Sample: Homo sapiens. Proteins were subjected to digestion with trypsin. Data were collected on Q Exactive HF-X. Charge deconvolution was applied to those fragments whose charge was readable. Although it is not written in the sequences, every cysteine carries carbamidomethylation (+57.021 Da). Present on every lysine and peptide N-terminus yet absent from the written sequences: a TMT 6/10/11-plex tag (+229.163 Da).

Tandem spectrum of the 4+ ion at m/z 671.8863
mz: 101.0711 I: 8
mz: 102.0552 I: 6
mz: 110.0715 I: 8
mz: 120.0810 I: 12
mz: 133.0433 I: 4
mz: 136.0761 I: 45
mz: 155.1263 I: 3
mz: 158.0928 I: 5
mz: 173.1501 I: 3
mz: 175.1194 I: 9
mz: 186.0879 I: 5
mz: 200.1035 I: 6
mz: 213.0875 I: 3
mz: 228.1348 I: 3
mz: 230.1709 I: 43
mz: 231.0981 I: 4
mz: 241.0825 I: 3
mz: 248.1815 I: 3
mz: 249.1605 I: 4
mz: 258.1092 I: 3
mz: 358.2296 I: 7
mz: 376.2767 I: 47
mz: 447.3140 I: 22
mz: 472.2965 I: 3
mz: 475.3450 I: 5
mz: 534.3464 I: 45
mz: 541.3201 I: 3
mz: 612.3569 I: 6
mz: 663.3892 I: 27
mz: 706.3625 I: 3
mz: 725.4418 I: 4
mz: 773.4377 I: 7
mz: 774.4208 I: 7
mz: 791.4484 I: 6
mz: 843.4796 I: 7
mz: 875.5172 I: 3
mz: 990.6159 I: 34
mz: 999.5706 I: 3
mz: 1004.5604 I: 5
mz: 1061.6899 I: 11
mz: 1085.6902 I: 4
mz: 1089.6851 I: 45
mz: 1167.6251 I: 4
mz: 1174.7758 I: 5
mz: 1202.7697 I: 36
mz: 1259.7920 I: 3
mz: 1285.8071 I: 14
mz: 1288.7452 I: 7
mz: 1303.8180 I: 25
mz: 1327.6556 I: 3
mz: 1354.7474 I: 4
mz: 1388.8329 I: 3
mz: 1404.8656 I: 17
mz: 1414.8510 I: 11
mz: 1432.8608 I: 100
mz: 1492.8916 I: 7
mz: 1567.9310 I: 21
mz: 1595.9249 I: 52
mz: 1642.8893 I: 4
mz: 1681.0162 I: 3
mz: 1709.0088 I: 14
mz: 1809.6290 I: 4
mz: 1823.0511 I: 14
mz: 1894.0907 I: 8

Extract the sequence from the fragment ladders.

From precursor m/z 671.8863 and charge 4+, the neutral mass comes to 2683.516 Da.

y series from the C-terminal end, starting value H2O + H+ (19.018):
y1 376.2767: +357.2589 = K(+229.16)
y2 447.3140: +71.0373 = A
y3 534.3464: +87.0324 = S
y4 663.3892: +129.0428 = E
y5 791.4484: +128.0592 = Q
The whole peptide (MH+) lies 1893.07 above the last y ion, matching an unread stretch

b series, read from the N-terminus, starting from a proton (1.007):
b1 358.2296: +357.2223 = Q with the terminal +229.16
b(n) 990.6159: +632.3863 = an unread stretch
b(n) 1089.6851: +99.0692 = V
b(n) 1202.7697: +113.0846 = L/I
b(n) 1303.8180: +101.0483 = T
b(n) 1432.8608: +129.0428 = E
b(n) 1595.9249: +163.0641 = Y
b(n) 1709.0088: +113.0839 = L/I
b(n) 1823.0511: +114.0423 = N
b(n) 1894.0907: +71.0396 = A

So far the sequence reads Q<gap 632.3863>VLTEYLNAQESAK, with masses in place of the unread parts. Each L may be isoleucine.

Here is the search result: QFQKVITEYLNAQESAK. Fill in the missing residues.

632.3863: FQK(+229.16), 632.385 by calculation
Whole peptide: calculated 2683.515 Da, measured 2683.516.

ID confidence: firm
Interpreted peaks: 376.28 -> y1, 447.31 -> y2, 534.35 -> y3, 663.39 -> y4, 791.45 -> y5, 358.23 -> b1, 990.62 -> b4, 1089.69 -> b5, 1202.77 -> b6, 1303.82 -> b7, 1432.86 -> b8, 1595.92 -> b9, 1709.01 -> b10, 1823.05 -> b11, 1894.09 -> b12, 773.44 -> y5-18, 774.42 -> y5-17, 1285.81 -> b7-18, 1414.85 -> b8-18, 1061.69 -> a5, 1174.78 -> a6, 1404.87 -> a8, 1567.93 -> a9, 1681.02 -> a10, 158.09 -> int(NA-28), 186.09 -> int(NA), 200.10 -> int(AQ), 213.09 -> int(TE-18), 228.13 -> int(LN), 231.10 -> int(TE), 258.11 -> int(QE), 101.07 -> imm Q, 102.06 -> imm E, 120.08 -> imm F, 136.08 -> imm Y, 230.17 -> cleaved tag